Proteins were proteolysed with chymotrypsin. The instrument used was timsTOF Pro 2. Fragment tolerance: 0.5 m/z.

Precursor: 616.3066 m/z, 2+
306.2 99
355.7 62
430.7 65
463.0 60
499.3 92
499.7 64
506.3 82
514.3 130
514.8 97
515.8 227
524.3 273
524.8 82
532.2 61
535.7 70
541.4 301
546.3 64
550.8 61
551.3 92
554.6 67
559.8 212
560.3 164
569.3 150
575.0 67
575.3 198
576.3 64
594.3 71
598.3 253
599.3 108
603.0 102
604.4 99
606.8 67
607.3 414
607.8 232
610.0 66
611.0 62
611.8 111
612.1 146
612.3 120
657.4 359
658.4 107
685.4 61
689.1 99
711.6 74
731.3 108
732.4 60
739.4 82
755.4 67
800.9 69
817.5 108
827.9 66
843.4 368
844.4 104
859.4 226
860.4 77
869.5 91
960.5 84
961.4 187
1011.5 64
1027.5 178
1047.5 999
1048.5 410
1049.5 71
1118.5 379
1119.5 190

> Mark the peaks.
y2 +TW 306.2, y5 +PDG 575.3, y6 +R 731.3, y7 +Q 859.4, y8 +T 960.5, y9 +S 1047.5, y9++ 524.3, y10 +A 1118.5, y10++ 559.8, b6 657.4, b8 +PD 869.5, b10 +GT 1027.5, b10++ 514.3, y10-H2O++ 550.8, parent-H2O++ 607.3, y5 isotope 576.3, b6 isotope 658.4, y6 isotope 732.4, y7 isotope 860.4, y9 isotope 1048.5, y10 isotope 1119.5

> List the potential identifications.
IASTQRPDGTW
Est. probability: 99%

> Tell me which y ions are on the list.
y2, y5, y6, y7, y8, y9 and y10.

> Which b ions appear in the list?
b6, b8 and b10.

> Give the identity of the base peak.
The ion y9 accounts for m/z 1047.5: the last 9 residues (STQRPDGTW), charge 1+.

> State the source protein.
Partner of Y14 and mago (PYM1, Q9BRP8), residues 16 to 26.